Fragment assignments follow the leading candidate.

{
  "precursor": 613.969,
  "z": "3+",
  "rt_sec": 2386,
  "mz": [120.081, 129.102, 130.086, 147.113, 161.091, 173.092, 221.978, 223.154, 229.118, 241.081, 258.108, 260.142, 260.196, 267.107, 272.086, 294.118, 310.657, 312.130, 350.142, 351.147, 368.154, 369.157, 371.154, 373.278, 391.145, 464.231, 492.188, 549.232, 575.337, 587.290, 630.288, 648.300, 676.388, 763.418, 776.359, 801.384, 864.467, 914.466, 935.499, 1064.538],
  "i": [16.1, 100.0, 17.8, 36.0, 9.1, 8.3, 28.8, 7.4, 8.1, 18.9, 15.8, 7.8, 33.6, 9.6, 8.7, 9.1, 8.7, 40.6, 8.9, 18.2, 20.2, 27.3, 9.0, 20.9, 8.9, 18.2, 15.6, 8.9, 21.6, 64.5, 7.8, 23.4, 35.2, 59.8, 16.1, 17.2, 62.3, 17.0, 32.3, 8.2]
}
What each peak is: y1-H2O = 129.102, y1-NH3 = 130.086, y1 = 147.113, internal AT = 173.092, internal DI = 229.118, internal QE = 258.108, b2 = 260.142, y2 = 260.196, y3 = 373.278, internal STSD = 391.145, b5 = 549.232, y5 = 575.337, b6-H2O = 630.288, b6 = 648.300, y6 = 676.388, y7 = 763.418, b7 = 776.359, y8 = 864.467, y9 = 935.499, y10 = 1064.538
Ranked matches:
#1 MKDSSVQEATSTSDILK [0.99]
Elemental formula: C75H130N20O31S
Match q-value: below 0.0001
From protein: Serine/arginine repetitive matrix protein 1 (Srrm1, Q52KI8)
Protein positions: 230-246
Observed mass: 1838.885 Da
Order taken from the database: M1-K2, D3-S5, S13-D14

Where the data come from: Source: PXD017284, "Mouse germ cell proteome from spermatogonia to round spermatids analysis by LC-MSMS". Organism of origin: Mus musculus. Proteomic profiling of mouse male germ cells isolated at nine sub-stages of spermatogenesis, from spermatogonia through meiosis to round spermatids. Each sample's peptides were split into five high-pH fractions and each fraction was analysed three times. Recorded for this sample: material: male germ cells; time: round spermatids; fraction: fraction 1. Digestion protease: trypsin. Acquired on Q Exactive HF with HCD.